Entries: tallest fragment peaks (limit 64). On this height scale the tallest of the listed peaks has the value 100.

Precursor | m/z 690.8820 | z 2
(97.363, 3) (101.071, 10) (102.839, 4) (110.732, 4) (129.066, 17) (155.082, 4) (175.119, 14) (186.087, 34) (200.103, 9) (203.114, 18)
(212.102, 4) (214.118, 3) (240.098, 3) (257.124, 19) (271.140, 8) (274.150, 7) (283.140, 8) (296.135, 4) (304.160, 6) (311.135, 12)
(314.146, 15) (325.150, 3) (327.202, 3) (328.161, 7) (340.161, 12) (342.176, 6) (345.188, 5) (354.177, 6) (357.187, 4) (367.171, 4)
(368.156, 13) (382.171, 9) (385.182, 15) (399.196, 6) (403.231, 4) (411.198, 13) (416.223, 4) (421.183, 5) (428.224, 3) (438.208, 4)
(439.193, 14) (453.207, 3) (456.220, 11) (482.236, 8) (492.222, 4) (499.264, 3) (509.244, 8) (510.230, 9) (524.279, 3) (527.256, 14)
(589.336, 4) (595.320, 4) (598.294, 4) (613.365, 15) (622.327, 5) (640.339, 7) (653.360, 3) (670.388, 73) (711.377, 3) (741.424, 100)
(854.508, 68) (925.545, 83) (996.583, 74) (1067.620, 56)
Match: GAGQAAAIAGPIVER
Posterior probability: 99%
Lower-ranked matches: none in contention
PTMs: none
Chemical formula: C59H101N19O19
Stretches of unproven order: G1-A2, P11-I12
Identified fragments: 101.07: a2 | 129.07: b2 | 155.08: GP internal | 175.12: y1 | 186.09: b3 | 200.10: QA internal | 214.12: AAA internal | 257.12: AGQ internal | 271.14: QAA internal | 296.14: b4-H2O | 304.16: y2 | 314.15: b4 | 327.20: AAAI internal | 328.16: AGQA internal | 342.18: QAAA internal | 357.19: a5 | 367.17: b5-H2O | 368.16: b5-NH3 | 385.18: b5 | 403.23: y3 | 428.22: a6 | 438.21: b6-H2O | 439.19: b6-NH3 | 456.22: b6 | 499.26: a7 | 509.24: b7-H2O | 510.23: b7-NH3 | 527.26: b7 | 589.34: y12-H2O++ | 613.37: y5 | 622.33: b8-H2O | 640.34: b8 | 653.36: y6-NH3 | 670.39: y6 | 711.38: b9 | 741.42: y7 | 854.51: y8 | 925.55: y9 | 996.58: y10 | 1067.62: y11

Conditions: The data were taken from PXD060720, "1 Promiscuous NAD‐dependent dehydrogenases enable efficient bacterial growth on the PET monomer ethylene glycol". Sample: Paracoccus denitrificans SD1. Experimental condition: material: cells. The digest was prepared with trypsin. MS instrument: Orbitrap Exploris 480 | fragmentation: HCD.